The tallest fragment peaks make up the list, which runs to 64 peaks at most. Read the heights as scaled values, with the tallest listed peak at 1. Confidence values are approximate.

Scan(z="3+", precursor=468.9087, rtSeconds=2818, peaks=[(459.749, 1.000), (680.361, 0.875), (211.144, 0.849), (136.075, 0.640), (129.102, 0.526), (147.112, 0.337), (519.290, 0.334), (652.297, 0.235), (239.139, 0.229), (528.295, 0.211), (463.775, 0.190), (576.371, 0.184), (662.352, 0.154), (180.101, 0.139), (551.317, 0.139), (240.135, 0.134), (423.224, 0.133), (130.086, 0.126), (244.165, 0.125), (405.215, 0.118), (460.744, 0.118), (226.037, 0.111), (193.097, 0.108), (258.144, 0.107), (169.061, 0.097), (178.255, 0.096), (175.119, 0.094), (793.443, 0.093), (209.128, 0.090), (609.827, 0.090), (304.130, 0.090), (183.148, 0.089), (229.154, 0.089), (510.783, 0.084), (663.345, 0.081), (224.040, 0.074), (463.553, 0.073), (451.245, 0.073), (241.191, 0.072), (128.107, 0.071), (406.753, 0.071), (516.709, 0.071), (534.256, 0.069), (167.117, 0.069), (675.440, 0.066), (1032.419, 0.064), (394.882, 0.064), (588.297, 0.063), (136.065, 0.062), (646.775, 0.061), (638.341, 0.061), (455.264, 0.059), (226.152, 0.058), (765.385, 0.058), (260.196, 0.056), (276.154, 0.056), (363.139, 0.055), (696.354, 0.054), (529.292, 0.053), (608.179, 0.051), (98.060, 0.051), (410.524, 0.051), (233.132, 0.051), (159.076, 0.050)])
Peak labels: 147.112: y(1), 576.371: y(5), 675.440: y(6), 406.753: y(7)^2+, 463.775: y(8)^2+, 528.295: y(9)^2+, 609.827: y(10)^2+, 638.341: y(11)^2+, 129.102: y(1)-H2O, 130.086: y(1)-NH3, 455.264: y(8)-NH3^2+, 519.290: y(9)-H2O^2+, 169.061: b(2)-H2O, 159.076: a(2), 136.075: Imm-Y
Proposed peptides:
1) EGYENHVSTLKK (prob. 0.99)
PTMs: none
Formula: C61H97N17O21
Matched intensity: 31%
Cleavages seen: 8 of 11
Observed mass: 1403.704 Da
Order not fixed by the main ion series: S8-K11

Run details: Enzyme used for proteolysis: trypsin. How were the ions fragmented? By HCD.